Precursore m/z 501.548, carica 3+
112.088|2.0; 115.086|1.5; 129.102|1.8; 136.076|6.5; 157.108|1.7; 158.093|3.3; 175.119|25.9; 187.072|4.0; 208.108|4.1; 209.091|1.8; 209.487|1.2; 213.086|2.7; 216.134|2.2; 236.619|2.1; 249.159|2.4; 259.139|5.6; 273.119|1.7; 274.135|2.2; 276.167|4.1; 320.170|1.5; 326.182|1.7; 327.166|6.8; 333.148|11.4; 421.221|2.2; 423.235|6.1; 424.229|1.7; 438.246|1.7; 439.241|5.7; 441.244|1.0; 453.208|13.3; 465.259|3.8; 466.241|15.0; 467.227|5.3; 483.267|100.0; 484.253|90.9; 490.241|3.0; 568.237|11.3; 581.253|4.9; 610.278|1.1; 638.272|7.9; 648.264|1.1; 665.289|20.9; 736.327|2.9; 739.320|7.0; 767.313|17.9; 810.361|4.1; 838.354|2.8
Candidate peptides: {"RYTC[+57.0215]GEAPDYDR": "99%"}
Mods: carbamidomethylation on C4; Elemental formula: C62H91N19O23S; Share of listed intensity explained: 35%; Bond coverage: 9 of 11; Precursor neutral mass: 1501.622 Da
Fragment assignments: 175.119 is y1; 453.208 is y3; 568.237 is y4; 665.289 is y5; 333.148 is y5++; 736.327 is y6; 320.170 is b2; 421.221 is b3; 581.253 is b4; 638.272 is b5; 767.313 is b6; 838.354 is b7; 157.108 is y1-H2O; 158.093 is y1-NH3; 273.119 is y2-NH3; 648.264 is y5-NH3; 610.278 is a5; 739.320 is a6; 810.361 is a7; 112.088 is imm. R-NH3; 136.076 is imm. Y

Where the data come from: The sample analysed here came from Homo sapiens. Conditions of this sample: material: cell lysate GST pull-down; extract: GST affinity purification, tryptic peptides. Proteins were subjected to digestion with trypsin. MS/MS on Q Exactive, fragmentation by HCD.